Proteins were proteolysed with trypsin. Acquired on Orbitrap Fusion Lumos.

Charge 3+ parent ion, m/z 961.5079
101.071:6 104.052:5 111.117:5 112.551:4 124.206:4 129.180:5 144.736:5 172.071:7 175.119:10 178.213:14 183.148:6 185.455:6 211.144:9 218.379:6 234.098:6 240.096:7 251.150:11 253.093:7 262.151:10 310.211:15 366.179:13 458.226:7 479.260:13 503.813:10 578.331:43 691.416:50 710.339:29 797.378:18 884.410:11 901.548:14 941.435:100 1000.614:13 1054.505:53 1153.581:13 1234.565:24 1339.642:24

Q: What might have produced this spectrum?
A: LHDLVLPLVMGVQQGEVLGSSPYTSSR
Confidence in the match: 0.99

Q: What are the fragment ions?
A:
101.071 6 imm(Q)
104.052 5 imm(M)
111.117 5 ?
112.551 4 ?
124.206 4 ?
129.180 5 ?
144.736 5 ?
172.071 7 ?
175.119 10 y1
178.213 14 ?
183.148 6 internal LP-CO
185.455 6 ?
211.144 9 internal LP
218.379 6 ?
234.098 6 ?
240.096 7 ?
251.150 11 b2
253.093 7 internal HD
262.151 10 y2
310.211 15 internal VLP
366.179 13 b3
458.226 7 ?
479.260 13 b4
503.813 10 ?
578.331 43 b5
691.416 50 b6
710.339 29 y6
797.378 18 y7
884.410 11 y8
901.548 14 b8
941.435 100 y9
1000.614 13 b9
1054.505 53 y10
1153.581 13 y11
1234.565 24 ?
1339.642 24 y13

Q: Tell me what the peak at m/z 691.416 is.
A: Assignment for m/z 691.416: b6, i.e. the first 6 residues (LHDLVL), charge 1+.

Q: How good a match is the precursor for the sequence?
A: Calculated m/z 961.5075 implies an error of +0.4 ppm.